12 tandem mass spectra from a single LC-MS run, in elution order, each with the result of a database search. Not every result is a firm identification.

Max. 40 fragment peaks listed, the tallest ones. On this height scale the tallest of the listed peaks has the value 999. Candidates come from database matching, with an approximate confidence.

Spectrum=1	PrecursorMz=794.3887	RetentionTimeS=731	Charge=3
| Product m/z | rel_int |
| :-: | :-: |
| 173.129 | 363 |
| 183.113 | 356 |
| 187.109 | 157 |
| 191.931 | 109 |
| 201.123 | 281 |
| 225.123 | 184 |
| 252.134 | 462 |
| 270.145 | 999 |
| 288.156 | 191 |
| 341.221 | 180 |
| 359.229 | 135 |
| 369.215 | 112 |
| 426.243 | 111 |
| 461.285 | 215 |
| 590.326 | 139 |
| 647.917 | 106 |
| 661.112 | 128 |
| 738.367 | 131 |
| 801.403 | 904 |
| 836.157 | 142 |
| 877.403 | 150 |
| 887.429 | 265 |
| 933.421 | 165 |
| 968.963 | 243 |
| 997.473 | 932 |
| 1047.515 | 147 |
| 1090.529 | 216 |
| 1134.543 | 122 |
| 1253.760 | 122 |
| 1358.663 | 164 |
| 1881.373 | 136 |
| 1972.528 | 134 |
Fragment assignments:
173.129 → a2
183.113 → b2-18
187.109 → internal SV
201.123 → b2
270.145 → b3-18
288.156 → b3
369.215 → b4-18
461.285 → y4
590.326 → y5
801.403 → y15^2+
887.429 → y17^2+
968.963 → y18^2+
997.473 → y19^2+
1090.529 → y21^2+
1358.663 → y13
Best match: LSSVGYGDSRPAAANTNEEGRTK with an M+1 precursor, probability 90%
Mods: none
Observed mass: 2380.144 Da (M+1 peak)
Residues whose order the peaks leave open: L1-S2, G7-D8, S9-R10, P11-E18, G20-K23

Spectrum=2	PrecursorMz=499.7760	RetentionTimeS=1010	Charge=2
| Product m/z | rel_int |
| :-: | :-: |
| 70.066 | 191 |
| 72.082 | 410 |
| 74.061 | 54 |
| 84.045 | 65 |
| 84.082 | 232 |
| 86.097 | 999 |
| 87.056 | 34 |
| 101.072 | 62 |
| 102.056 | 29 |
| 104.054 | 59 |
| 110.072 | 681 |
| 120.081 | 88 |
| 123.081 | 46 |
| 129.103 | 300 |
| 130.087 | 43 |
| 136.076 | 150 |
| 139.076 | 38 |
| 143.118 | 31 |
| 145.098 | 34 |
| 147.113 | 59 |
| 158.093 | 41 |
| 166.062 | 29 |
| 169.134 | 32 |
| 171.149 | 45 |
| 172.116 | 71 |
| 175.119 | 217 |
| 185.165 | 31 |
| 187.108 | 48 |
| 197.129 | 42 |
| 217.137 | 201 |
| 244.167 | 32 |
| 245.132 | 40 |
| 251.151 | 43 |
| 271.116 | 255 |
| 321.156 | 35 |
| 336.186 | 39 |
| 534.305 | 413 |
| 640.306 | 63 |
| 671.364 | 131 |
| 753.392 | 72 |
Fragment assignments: none made
Best match: none found
Observed mass: 997.537 Da

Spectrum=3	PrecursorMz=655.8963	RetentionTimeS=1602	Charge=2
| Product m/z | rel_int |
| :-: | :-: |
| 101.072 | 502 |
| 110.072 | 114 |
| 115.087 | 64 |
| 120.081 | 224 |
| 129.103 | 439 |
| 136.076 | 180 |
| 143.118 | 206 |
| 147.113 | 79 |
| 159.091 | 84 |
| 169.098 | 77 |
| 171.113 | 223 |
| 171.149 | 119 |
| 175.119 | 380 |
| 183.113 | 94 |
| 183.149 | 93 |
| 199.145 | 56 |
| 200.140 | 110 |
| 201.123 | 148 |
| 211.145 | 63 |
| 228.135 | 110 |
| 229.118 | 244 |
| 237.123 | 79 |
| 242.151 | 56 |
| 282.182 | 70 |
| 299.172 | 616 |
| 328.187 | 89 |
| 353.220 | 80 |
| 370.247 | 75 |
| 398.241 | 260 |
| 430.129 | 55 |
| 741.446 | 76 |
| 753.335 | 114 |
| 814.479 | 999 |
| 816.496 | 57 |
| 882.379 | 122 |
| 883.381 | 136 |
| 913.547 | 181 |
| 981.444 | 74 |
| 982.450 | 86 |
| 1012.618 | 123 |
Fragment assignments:
101.072 → Q immonium
143.118 → a2
169.098 → internal PA
171.113 → b2
171.149 → internal VV-28
175.119 → y1
183.113 → internal IS-18
199.145 → internal VV
200.140 → internal QV-28
201.123 → internal IS
228.135 → internal QV
242.151 → internal LQ
282.182 → internal PAI
299.172 → b3
370.247 → a4
398.241 → b4
814.479 → y8
913.547 → y9
1012.618 → y10
Best match: GLQVVPAITISGR, probability 85%
Mods: none
Precursor mass error: +4.8 ppm
Observed mass: 1309.778 Da
Cleavage: one end was not made by the enzyme
Residues whose order the peaks leave open: G1-L2, P6-G12

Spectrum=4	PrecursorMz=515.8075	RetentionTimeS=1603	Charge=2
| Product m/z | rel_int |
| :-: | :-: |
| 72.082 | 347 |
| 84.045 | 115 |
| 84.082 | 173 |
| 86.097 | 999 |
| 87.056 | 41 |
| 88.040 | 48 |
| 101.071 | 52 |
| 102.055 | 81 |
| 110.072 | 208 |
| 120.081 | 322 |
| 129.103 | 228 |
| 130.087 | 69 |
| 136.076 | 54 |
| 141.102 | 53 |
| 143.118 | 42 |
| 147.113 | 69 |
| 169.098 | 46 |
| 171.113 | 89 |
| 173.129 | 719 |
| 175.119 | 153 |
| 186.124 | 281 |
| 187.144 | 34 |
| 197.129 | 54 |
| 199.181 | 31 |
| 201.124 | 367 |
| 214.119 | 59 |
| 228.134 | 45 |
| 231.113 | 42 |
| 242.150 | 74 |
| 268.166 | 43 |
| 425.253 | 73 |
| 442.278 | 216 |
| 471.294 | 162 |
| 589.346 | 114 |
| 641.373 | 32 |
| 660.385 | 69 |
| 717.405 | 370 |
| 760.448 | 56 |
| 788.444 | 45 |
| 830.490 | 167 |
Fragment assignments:
72.082 → V immonium
86.097 → L/I immonium
120.081 → F immonium
143.118 → internal LG-28
171.113 → internal LG
173.129 → a2
175.119 → y1
197.129 → internal PV
201.124 → b2
242.150 → internal LGA
268.166 → internal PVA
425.253 → y4-17
442.278 → y4
589.346 → y5
660.385 → y6
717.405 → y7
830.490 → y8
Best match: SLLGAFPVAR, probability 99%
Mods: none
Precursor mass error: +3.2 ppm
Observed mass: 1029.600 Da
Cleavage: one end was not made by the enzyme
Residues whose order the peaks leave open: S1-L2, P7-A9

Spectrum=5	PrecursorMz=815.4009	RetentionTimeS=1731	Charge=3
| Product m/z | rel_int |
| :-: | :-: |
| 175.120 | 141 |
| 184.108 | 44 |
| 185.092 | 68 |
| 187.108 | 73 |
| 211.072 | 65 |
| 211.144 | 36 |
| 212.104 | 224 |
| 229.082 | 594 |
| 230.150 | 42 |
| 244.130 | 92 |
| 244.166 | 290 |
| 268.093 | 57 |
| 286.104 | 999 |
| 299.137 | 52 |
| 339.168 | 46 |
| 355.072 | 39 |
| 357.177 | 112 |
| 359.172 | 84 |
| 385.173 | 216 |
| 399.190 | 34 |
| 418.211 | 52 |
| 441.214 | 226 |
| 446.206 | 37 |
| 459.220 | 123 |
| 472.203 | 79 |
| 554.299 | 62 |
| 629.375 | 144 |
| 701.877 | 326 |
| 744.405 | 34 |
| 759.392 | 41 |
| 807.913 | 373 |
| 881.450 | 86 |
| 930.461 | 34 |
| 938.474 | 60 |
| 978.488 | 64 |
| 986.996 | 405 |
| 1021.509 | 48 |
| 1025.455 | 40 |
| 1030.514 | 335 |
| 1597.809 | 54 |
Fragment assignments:
175.120 → y1
184.108 → internal PN-28
185.092 → internal SP
187.108 → internal VS
211.072 → b2-18
212.104 → internal PN
229.082 → b2
244.130 → internal GVS
268.093 → b3-18
286.104 → b3
299.137 → internal SPN
357.177 → a4
359.172 → internal PNF
385.173 → b4
446.206 → internal SPNF
472.203 → b5
629.375 → y7
701.877 → y14^2+
744.405 → y8
759.392 → y15^2+
807.913 → y16^2+
881.450 → y17^2+
938.474 → y18^2+
978.488 → y19-17^2+
986.996 → y19^2+
1021.509 → y20-18^2+
1030.514 → y20^2+
1597.809 → y16-17
Best match: (+27.99)-EAGVSPNFPDTSLSNRDVAGGGLR, probability 90%
Mods: formylation on the N-terminus
Precursor mass error: +3.3 ppm
Observed mass: 2443.181 Da
Residues whose order the peaks leave open: E1-A2, T11-R16, V18-L23

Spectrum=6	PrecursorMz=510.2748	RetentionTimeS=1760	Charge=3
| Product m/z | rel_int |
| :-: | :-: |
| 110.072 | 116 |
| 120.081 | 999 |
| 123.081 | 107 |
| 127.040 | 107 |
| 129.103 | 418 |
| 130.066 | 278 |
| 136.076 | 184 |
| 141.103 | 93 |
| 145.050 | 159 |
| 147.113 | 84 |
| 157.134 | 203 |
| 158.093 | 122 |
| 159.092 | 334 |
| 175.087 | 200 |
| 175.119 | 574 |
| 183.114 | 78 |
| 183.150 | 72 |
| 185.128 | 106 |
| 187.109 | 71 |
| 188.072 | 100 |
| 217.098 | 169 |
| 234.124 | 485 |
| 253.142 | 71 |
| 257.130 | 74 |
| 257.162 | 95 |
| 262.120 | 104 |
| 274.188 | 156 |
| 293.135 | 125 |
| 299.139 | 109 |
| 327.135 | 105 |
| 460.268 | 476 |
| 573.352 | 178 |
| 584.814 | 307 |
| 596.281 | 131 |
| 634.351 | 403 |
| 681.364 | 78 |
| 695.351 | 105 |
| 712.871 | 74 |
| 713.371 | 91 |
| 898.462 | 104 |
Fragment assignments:
120.081 → F immonium
158.093 → y1-17
159.092 → W immonium
175.119 → y1
234.124 → a2
257.162 → y2-17
262.120 → b2
274.188 → y2
460.268 → y3
573.352 → y4
584.814 → y9^2+
634.351 → y10^2+
Best match: NFVNRID(-18.01)DIWVR, probability 45%; NFVNRIDD(-18.01)IWVR, probability 45%
The peaks do not settle the modification site.
Observed mass: 1527.803 Da

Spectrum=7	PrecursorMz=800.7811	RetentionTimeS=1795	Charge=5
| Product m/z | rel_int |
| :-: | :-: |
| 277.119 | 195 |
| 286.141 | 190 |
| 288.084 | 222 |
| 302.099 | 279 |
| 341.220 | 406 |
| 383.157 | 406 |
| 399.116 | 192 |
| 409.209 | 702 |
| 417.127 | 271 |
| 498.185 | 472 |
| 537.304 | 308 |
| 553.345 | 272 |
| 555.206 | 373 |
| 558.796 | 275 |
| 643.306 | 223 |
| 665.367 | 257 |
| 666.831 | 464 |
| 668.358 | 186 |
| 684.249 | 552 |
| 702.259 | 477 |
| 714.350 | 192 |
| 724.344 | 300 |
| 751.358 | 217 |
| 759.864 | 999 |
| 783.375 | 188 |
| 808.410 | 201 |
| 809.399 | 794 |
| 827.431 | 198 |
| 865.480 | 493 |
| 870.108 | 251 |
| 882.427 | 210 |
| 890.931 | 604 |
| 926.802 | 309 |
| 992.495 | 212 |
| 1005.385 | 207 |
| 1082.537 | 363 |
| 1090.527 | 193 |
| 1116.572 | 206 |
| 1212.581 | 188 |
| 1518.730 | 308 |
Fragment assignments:
277.119 → internal EF
286.141 → b3
288.084 → internal DDG
302.099 → internal DGE
383.157 → b4-18
409.209 → y3
417.127 → internal DDGE
498.185 → b5-18
537.304 → y4
555.206 → b6-18
558.796 → y9^2+
665.367 → y5
666.831 → y11^2+
684.249 → b7-18
702.259 → b7
724.344 → y12^2+
751.358 → y13-17^2+
759.864 → y13^2+
809.399 → y14^2+
865.480 → y7
890.931 → y15^2+
992.495 → y27^3+
1005.385 → b10-18
1090.527 → y19^2+
1116.572 → y9
1518.730 → y13
Best match: EGVDDGEFSSPTGIALDKDGNIYVADTDNHSIQKFDK with an M+2 precursor, probability 85%
Mods: none
Observed mass: 3998.869 Da (M+2 peak)
Residues whose order the peaks leave open: E1-V3, D4-E7, F8-S10, P11-K18, D19-I22, T27-D28, N29-H30, S31-I32, F35-K37

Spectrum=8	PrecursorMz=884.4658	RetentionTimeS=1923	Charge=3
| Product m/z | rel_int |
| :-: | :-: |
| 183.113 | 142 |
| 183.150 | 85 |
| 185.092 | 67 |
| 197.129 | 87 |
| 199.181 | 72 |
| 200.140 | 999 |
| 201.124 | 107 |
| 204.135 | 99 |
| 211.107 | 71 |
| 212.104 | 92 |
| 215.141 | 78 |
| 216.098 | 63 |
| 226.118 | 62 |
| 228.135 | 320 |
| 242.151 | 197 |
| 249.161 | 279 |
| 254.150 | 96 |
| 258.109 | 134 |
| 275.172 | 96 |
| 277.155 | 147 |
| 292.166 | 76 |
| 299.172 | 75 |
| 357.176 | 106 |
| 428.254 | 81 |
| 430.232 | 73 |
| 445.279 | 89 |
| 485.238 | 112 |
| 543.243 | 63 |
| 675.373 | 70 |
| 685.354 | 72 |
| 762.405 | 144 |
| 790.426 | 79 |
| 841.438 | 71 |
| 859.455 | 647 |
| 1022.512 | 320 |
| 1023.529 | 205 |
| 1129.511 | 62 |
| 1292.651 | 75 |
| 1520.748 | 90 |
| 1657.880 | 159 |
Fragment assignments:
185.092 → internal PS
200.140 → a2
211.107 → b2-17
228.135 → b2
242.151 → internal LQ
249.161 → internal LY-28
258.109 → internal EQ
277.155 → internal LY
292.166 → internal YK
299.172 → internal QGL
357.176 → b3
428.254 → y4-17
430.232 → y8^2+
445.279 → y4
485.238 → b5
543.243 → internal PSTEQ
675.373 → y6
762.405 → y7
841.438 → y8-18
859.455 → y8
1022.512 → y9
1292.651 → y12
1520.748 → y14
Best match: NIEGALQLYKLDNGVYPSTEQGLK with an M+1 precursor, probability 90%
Mods: none
Observed mass: 2650.376 Da (M+1 peak)
Residues whose order the peaks leave open: N1-I2, G4-A5, L6-K10, L11-D12, N13-V15, T19-E20, Q21-K24

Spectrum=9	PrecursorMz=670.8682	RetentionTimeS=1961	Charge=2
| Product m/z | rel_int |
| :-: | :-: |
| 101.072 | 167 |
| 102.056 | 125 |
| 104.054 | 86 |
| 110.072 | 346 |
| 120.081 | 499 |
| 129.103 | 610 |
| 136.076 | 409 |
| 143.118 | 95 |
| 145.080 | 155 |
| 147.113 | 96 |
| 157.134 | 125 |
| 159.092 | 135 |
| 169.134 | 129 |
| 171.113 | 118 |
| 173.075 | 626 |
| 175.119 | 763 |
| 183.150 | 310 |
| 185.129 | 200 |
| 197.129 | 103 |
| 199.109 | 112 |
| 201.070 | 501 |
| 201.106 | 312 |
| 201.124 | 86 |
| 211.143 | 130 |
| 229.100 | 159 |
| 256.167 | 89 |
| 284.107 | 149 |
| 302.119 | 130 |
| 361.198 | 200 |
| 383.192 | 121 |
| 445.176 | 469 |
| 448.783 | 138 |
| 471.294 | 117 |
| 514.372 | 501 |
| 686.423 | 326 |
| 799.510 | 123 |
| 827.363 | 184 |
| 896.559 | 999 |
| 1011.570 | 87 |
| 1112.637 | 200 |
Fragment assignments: none made
Best match: unknown
Observed mass: 1339.722 Da

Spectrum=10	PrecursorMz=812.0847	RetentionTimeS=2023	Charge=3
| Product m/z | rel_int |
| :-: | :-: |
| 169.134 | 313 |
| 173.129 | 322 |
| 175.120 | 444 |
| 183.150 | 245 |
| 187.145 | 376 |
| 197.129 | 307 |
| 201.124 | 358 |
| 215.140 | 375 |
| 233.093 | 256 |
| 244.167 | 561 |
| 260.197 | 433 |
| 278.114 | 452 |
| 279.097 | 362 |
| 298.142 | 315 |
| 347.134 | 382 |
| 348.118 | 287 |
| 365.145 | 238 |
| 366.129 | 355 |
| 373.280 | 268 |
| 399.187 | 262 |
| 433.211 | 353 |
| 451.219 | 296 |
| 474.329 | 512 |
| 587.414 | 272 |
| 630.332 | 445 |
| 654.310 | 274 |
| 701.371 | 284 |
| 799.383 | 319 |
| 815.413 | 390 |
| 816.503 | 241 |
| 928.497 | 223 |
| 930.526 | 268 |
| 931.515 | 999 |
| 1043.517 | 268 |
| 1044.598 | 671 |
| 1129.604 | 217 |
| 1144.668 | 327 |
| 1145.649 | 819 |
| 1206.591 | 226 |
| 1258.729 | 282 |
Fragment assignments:
175.120 → y1
630.332 → y5
701.371 → y6
799.383 → b7
815.413 → y7
928.497 → y8
1043.517 → y9
1206.591 → y10
Best match: GRDIGWNLTTLYDLNAAQQQR with an M+1 precursor, probability 90%
Mods: none
Observed mass: 2433.232 Da (M+1 peak)
Residues whose order the peaks leave open: G1-N7, L8-L11, A17-Q20

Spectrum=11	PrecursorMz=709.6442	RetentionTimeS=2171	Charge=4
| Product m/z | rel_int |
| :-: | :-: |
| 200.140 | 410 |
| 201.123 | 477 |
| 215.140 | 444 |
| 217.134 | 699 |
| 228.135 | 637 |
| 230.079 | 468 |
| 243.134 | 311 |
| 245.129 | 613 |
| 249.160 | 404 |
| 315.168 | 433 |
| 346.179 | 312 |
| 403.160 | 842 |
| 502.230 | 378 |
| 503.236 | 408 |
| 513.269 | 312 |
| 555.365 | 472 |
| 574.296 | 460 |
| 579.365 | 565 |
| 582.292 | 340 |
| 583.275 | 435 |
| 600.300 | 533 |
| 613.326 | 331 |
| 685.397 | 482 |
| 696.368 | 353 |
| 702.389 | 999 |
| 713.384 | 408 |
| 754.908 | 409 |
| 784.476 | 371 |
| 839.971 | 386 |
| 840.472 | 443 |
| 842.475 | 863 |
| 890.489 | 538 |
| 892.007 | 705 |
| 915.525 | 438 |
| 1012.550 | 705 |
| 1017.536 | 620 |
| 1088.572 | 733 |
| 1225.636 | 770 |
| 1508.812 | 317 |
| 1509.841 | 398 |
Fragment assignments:
200.140 → internal LN-28
201.123 → b2
217.134 → internal PF-28
228.135 → internal LN
245.129 → internal PF
346.179 → internal PFT
574.296 → y6
582.292 → b6-18
583.275 → b6-17
600.300 → b6
613.326 → y12^2+
696.368 → b7-17
702.389 → y7
713.384 → b7
754.908 → y15^2+
839.971 → y17^2+
840.472 → y17^2+ isotope
890.489 → y18^2+
1012.550 → y20^2+
1017.536 → y10
1088.572 → y11
1225.636 → y12
1508.812 → y15
Best match: LSN(+0.98)GLNIVPFTGIGLIHASLDKGTGPSR, probability 65%; LSNGLN(+0.98)IVPFTGIGLIHASLDKGTGPSR, probability 25%
The peaks do not settle the modification site.
Observed mass: 2834.548 Da

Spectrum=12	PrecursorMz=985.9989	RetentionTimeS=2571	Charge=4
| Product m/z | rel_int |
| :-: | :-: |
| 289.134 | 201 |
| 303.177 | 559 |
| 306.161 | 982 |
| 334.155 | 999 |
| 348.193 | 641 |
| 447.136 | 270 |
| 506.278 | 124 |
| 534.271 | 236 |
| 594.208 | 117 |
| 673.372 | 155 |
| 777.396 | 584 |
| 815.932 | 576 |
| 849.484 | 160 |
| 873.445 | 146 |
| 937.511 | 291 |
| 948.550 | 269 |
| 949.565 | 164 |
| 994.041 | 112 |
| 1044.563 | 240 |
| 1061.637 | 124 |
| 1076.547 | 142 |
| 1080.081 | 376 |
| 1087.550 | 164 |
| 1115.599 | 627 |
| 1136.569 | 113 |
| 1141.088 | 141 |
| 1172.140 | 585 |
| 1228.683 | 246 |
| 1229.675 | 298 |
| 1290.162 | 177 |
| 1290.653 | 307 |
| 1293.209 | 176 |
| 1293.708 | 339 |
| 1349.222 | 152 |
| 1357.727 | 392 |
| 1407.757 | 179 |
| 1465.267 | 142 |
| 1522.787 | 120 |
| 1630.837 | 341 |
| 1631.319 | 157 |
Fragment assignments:
303.177 → y2
306.161 → internal FW-28
334.155 → internal FW
348.193 → b3
447.136 → internal SEDD
506.278 → a4
534.271 → b4
673.372 → y11^2+
777.396 → y6
815.932 → y14^2+
873.445 → y15^2+
994.041 → y17^2+
1044.563 → y18^2+
1076.547 → y9
1080.081 → y19^2+
1115.599 → y20^2+
1172.140 → y21^2+
1228.683 → y22^2+
1293.209 → y23^2+
1293.708 → y23^2+ isotope
1349.222 → y24-17^2+
1357.727 → y24^2+
Best match: TVFWFSEDDVEELLAATLKDGIDRLIADTMIEQR with an M+1 precursor, probability 99%
Mods: none
Observed mass: 3939.966 Da (M+1 peak)
Residues whose order the peaks leave open: T1-F3, F5-V10, L18-K19, G21-D23, R24-L25, I26-D28, T29-E32, Q33-R34

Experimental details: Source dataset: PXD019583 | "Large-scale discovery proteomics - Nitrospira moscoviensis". Material from Nitrospira moscoviensis was analysed. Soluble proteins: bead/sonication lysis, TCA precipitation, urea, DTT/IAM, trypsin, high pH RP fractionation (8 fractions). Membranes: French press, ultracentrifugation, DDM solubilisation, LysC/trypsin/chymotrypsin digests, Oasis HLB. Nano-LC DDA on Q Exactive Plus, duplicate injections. Experimental condition: strain: M-1; genome: NZ_CP011801.1; material: cells; medium: NOB mineral salts medium with nitrite; setting: membrane bioreactor, steady state; extract: membrane protein fraction (DDM solubilised). The proteins had been digested by trypsin.